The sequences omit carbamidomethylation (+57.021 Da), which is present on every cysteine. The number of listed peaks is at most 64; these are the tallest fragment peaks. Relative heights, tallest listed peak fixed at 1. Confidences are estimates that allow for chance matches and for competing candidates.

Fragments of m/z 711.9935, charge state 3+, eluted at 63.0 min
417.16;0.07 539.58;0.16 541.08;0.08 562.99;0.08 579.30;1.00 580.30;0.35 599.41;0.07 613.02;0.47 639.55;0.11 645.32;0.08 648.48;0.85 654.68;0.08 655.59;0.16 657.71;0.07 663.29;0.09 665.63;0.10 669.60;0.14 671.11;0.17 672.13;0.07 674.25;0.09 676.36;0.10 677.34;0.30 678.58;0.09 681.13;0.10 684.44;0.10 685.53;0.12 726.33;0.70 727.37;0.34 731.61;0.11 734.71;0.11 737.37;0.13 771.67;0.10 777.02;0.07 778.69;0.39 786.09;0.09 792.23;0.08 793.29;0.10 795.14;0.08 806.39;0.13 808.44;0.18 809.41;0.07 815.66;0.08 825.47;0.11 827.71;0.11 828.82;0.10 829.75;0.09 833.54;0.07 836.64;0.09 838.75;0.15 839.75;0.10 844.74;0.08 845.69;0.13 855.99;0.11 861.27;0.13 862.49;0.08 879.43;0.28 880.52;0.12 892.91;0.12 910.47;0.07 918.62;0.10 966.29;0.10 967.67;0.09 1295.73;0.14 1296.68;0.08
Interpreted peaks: none
ID: none found
Measured neutral mass: 2132.959 Da

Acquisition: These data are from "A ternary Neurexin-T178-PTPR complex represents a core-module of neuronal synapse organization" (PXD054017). Species listed for the study: Mus musculus and Rattus norvegicus. Conditions of this sample: material: brain membrane fraction; treatment: affinity purification with anti-GBRG2; method: Orbitrap Elite, CID top10. Cleaved with trypsin. MS2 resolution: low (0.5 m/z tolerance).